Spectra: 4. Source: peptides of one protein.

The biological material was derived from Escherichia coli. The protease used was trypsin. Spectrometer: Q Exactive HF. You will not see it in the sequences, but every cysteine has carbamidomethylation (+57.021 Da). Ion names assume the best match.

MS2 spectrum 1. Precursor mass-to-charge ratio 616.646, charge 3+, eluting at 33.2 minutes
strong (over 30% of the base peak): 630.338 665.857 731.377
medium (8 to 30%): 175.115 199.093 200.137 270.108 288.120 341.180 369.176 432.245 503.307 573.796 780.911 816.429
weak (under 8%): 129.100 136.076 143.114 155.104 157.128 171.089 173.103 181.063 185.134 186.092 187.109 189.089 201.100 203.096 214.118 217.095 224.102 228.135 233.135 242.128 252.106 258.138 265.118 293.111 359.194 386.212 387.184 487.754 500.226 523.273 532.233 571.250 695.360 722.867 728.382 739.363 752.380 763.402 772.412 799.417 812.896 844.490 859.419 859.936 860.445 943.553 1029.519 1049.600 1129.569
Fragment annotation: 731.377 is y13^2+ | 665.857 is y12^2+ | 630.338 is y11^2+ | 573.796 is y10^2+ | 369.176 is b4-H2O | 780.911 is y14^2+ | 816.429 is y15^2+ | 503.307 is y4 | 270.108 is b3-H2O | 288.120 is b3 | 189.089 is a2 | 523.273 is y9^2+ | 387.184 is b4 | 571.250 is b6-H2O | 359.194 is a4 | 722.867 is y13-NH3^2+ | 487.754 is y8^2+
Matches: {"ESAVMAITANELDTARR": "near certain"}

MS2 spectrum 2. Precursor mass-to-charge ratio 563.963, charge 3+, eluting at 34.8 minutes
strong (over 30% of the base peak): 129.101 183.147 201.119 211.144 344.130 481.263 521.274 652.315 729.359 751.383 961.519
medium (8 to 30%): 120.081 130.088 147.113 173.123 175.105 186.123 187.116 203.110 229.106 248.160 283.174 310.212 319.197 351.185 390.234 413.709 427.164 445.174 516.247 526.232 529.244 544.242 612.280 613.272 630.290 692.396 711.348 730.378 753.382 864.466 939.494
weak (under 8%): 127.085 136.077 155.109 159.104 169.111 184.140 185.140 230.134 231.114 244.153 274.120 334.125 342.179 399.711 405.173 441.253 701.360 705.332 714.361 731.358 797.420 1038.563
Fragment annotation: 751.383 is y7 | 652.315 is y6 | 481.263 is y9^2+ | 183.147 is int(PL-CO) | 961.519 is y9 | 211.144 is int(PL) | 129.101 is y1-H2O | 521.274 is y5 | 729.359 is b7 | 864.466 is y8 | 390.234 is y4 | 939.494 is b9 | 630.290 is b6 | 544.242 is int(PMDTV) | 186.123 is b2 | 445.174 is int(PMDT) | 310.212 is int(VPL) | 248.160 is y2 | 319.197 is y3 | 283.174 is b3 | 612.280 is b6-H2O | 711.348 is b7-H2O | 147.113 is y1 | 130.088 is y1-NH3 | 413.709 is b8^2+ | 529.244 is b5 | 334.125 is int(MMA) | 1038.563 is b10 | 231.114 is int(VM) | 701.360 is a7 | 274.120 is int(MAA) | 441.253 is int(PLVM)
Matches: {"GKPMDTVPLVMMAATK": "near certain"}

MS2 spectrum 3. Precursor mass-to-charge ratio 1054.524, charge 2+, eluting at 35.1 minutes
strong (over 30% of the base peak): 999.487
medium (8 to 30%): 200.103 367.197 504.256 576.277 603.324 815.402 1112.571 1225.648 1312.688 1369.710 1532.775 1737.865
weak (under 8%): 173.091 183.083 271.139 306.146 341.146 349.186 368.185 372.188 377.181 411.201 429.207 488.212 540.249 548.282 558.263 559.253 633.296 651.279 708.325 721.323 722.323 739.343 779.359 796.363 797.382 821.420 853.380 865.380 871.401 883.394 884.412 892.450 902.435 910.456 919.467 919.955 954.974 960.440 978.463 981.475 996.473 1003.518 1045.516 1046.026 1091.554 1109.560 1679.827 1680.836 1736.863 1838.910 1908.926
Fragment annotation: 999.487 is y9 | 1369.710 is y13 | 1112.571 is y10 | 1532.775 is y14 | 815.402 is y7 | 200.103 is b2 | 504.256 is y4 | 603.324 is y5 | 367.197 is y3 | 1312.688 is y12 | 576.277 is b6 | 1225.648 is y11 | 1737.865 is y16 iso1 | 1109.560 is b11 | 271.139 is b3 | 978.463 is b10-H2O | 1736.863 is y16 | 902.435 is y8 | 1091.554 is b11-H2O | 996.473 is b10 | 633.296 is int(PSPDVH) | 981.475 is b19^2+ | 372.188 is b4 | 739.343 is b7 | 1046.026 is prec-H2O^2+ iso1 | 559.253 is b6-NH3 | 865.380 is b9-H2O | 1680.836 is y15 iso1 | 558.263 is b6-H2O | 954.974 is y18^2+ | 411.201 is b5-H2O | 377.181 is int(ATGF) | 429.207 is b5 | 721.323 is b7-H2O | 910.456 is y17-H2O^2+ | 1679.827 is y15 | 173.091 is int(AT) | 548.282 is y10-NH3^2+ | 349.186 is y3-H2O | 796.363 is b8 | 1045.516 is prec-H2O^2+ | 883.394 is b9 | 306.146 is int(TGF)
Matches: {"AQATGFYGSLLPSPDVHGYK": "near certain"}

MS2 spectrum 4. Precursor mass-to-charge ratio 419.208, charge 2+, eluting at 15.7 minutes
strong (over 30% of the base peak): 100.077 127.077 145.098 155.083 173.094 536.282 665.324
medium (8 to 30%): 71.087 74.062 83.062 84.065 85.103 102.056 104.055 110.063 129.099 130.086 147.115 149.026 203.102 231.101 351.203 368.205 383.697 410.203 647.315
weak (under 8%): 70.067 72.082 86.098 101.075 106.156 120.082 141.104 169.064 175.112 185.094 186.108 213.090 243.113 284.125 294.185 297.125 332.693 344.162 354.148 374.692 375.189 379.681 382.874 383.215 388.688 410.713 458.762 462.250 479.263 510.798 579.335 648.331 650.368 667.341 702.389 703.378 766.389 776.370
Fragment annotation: 145.098 is a2 | 173.094 is b2 | 665.324 is y6 | 536.282 is y5 | 155.083 is b2-H2O | 147.115 is y1 | 74.062 is Imm-T | 102.056 is Imm-E | 351.203 is y3 | 203.102 is int(TE-CO) | 410.203 is prec-H2O^2+ | 231.101 is int(TE) | 647.315 is y6-H2O | 130.086 is y1-NH3 | 383.697 is y7^2+ | 284.125 is b3-H2O | 213.090 is int(TE-H2O) | 766.389 is y7 | 374.692 is y7-H2O^2+ | 294.185 is y2 | 120.082 is Imm-F | 479.263 is y4
Matches: {"ATEGQGFK": "near certain"}

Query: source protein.
L-arabinose-binding periplasmic protein (araF, P02924).

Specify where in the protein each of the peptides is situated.
GKPMDTVPLVMMAATK (120-135), ESAVMAITANELDTARR (157-173), ATEGQGFK (238-245), AQATGFYGSLLPSPDVHGYK (266-285).

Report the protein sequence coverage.
61 of 329 residues (19%).